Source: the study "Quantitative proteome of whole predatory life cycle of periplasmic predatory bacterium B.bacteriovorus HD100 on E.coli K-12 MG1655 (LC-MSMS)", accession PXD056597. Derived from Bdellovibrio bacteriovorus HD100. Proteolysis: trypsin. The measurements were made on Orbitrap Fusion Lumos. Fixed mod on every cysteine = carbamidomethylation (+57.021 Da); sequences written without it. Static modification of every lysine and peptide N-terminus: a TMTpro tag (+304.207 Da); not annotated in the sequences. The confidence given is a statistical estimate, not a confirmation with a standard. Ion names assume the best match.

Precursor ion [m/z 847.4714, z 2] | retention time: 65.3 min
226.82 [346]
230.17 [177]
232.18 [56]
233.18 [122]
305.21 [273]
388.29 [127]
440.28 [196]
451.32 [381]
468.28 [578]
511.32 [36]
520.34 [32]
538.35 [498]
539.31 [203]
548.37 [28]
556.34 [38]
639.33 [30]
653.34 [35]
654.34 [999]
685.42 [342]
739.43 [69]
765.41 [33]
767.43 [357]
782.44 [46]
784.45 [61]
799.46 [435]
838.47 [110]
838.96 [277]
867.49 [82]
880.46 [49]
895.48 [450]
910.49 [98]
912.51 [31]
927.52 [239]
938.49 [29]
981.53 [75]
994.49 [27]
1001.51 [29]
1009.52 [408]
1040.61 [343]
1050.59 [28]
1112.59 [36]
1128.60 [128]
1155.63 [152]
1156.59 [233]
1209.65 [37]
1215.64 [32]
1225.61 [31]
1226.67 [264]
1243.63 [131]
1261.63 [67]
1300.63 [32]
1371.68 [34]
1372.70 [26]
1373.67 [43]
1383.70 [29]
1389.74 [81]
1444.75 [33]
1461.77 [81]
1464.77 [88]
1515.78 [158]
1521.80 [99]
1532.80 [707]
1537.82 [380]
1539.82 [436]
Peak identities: 451.32 is y1 +K; 538.35 is y2 +S; 685.42 is y3 +F; 799.46 is y4 +N; 927.52 is y5 +Q; 1040.61 is y6 +L; 1155.63 is y7 +D; 1226.67 is y8 +A; 468.28 is b1 +Y; 539.31 is b2 +A; 654.34 is b3 +D; 767.43 is b4 +L; 895.48 is b5 +Q; 1009.52 is b6 +N; 1156.59 is b7 +F; 1243.63 is b8 +S; 520.34 is y2-H2O; 782.44 is y4-NH3; 910.49 is y5-NH3; 1209.65 is y8-NH3; 1225.61 is b8-H2O; 440.28 is a1; 511.32 is a2; 739.43 is a4; 867.49 is a5; 981.53 is a6; 1128.60 is a7; 838.47 is parent-H2O++; 838.96 is parent-NH3++; 305.21 is whole tag
Interpretation: YADLQNFSK (99%)
Mods: only the fixed ones | Elemental formula: C65[13C]14H122N14[15N]4O22 | Intensity explained: 68% | Backbone bonds with an ion: 8 of 8 | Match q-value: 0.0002 | From protein: Carboxyl-terminal protease (ctpA, Q6MRC0) | Taxon: Bdellovibrio bacteriovorus | Observed mass: 1692.928 Da | Order not fixed by the main ion series: none